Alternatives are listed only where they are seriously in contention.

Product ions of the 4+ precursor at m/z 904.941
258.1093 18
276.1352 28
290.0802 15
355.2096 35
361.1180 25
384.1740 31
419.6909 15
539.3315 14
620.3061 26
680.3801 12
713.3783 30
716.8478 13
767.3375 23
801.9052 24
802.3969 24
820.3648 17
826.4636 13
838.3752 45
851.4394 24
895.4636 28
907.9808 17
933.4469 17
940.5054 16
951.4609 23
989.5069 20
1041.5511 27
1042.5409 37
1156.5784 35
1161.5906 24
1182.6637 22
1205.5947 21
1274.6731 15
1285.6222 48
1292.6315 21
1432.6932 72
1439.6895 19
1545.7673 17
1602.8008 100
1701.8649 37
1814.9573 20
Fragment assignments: y14 at 1602.8008 | y12 at 1432.6932 | y11 at 1285.6222 | b8 at 838.3752 | y15 at 1701.8649 | y3 at 355.2096 | y10 at 1156.5784 | y6 at 713.3783 | b2 at 276.1352 | y9 at 1041.5511 | b6 at 620.3061 | EAC[Carbamidomethyl] internal at 361.1180 | y15²⁺ at 851.4394 | y14²⁺ at 801.9052 | b9 at 951.4609 | b7 at 767.3375 | y16 at 1814.9573 | y17²⁺ at 989.5069 | QE internal at 258.1093 | b8-H2O at 820.3648 | y13 at 1545.7673 | b9-H2O at 933.4469 | y16²⁺ at 907.9808 | y8 at 940.5054 | C[Carbamidomethyl]E internal at 290.0802 | y5 at 539.3315 | y12²⁺ at 716.8478 | y7 at 826.4636
Leading candidate: FQSSAVM[Oxidation]ALQEAC[Carbamidomethyl]EAYLVGLFEDTNLC[Propionamide]AIHAK
Assignment confidence: favoured

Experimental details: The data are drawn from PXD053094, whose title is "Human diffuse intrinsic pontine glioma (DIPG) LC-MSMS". The sample is from Homo sapiens. Recorded for this sample: material: anti-Flag immunoprecipitate from whole-cell lysate; extract: Flag affinity pull-down, SDS-PAGE gel bands. The peptides result from digestion with trypsin. The mass spectrometer used was Q Exactive HF, with HCD as the fragmentation method.